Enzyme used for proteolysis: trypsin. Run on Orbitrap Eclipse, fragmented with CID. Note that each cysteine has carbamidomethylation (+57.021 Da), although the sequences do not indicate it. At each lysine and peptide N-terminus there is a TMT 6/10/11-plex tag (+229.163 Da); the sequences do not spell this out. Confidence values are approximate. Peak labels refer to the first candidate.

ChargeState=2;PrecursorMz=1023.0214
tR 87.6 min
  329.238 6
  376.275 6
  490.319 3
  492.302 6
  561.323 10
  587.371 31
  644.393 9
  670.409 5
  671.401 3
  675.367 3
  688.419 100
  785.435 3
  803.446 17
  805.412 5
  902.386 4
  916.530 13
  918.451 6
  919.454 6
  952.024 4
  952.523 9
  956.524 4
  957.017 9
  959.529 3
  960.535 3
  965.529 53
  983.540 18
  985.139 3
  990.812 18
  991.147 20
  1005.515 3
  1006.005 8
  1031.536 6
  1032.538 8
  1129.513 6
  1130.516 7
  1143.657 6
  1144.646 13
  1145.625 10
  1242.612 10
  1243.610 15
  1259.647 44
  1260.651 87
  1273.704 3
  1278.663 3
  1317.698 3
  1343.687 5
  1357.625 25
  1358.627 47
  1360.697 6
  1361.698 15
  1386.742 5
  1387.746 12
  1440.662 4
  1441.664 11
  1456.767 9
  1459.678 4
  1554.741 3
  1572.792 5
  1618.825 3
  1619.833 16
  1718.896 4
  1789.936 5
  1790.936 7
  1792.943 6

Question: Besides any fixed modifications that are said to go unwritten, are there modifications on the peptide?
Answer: Yes. Present: phosphorylation on S3.

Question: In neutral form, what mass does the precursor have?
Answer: Take the m/z, subtract 1.00728, multiply what remains by 2, and you get 2044.028 Da.

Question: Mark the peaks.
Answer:
329.24 → b1
376.28 → y1
490.32 → y2
492.30 → b2
561.32 → b3-H3PO4
587.37 → y3
670.41 → y4-H2O
675.37 → b4-H3PO4
688.42 → y4
785.44 → y5-H2O
803.45 → y5
902.39 → b5
916.53 → y6
918.45 → b6-H3PO4
919.45 → b6-H3PO4 13C
1031.54 → b7-H3PO4
1129.51 → b7
1130.52 → b7 13C
1143.66 → y8
1259.65 → b9-H3PO4
1357.63 → b9
1360.70 → b10-H3PO4
1386.74 → y10
1440.66 → b10-H2O
1618.83 → y12-H3PO4

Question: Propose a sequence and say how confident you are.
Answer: VYS[Phospho]NENIIDTPNK (99%)

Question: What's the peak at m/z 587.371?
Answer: Identity of m/z 587.371: y3 - the last 3 residues (PNK), charge 1+.

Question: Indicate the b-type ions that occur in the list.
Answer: b1, b2, b5, b7 and b9.

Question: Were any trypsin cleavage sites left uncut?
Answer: Zero.

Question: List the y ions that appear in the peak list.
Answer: y1, y2, y3, y4, y5, y6, y8 and y10.